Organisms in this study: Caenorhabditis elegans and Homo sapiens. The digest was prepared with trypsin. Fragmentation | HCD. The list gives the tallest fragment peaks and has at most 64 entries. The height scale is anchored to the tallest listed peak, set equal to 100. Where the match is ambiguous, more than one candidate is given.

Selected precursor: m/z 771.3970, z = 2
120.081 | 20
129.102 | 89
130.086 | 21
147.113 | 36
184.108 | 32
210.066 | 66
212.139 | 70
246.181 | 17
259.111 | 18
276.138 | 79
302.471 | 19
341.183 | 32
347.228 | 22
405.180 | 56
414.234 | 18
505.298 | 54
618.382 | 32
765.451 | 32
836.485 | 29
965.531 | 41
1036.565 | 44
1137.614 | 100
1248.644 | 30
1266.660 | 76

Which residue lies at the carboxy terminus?
K = lysine.

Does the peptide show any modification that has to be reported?
Yes, the peptide bears oxidation on M1.

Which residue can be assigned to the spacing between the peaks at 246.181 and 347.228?
The separation is 101.047, consistent with threonine (T) at residue mass 101.048.

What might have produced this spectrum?
M(ox)KETAEAFLGTTVK (99%)

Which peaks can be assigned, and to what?
1137.614 y11
129.102 y1-H2O
276.138 b2
1266.660 y12
212.139 b2-CH4SO
405.180 b3
505.298 y5
1036.565 y10
965.531 y9
147.113 y1
341.183 b3-CH4SO
765.451 y7
618.382 y6
1248.644 y12-H2O
836.485 y8
347.228 y3
130.086 y1-NH3
120.081 imm. F
259.111 b2-NH3
246.181 y2

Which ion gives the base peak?
Assignment for m/z 1137.614: y11, i.e. the last 11 residues (TAEAFLGTTVK), charge 1+.

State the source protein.
Heat shock protein hsp-1 (hsp-1, P09446, Caenorhabditis elegans), residues 128 to 141.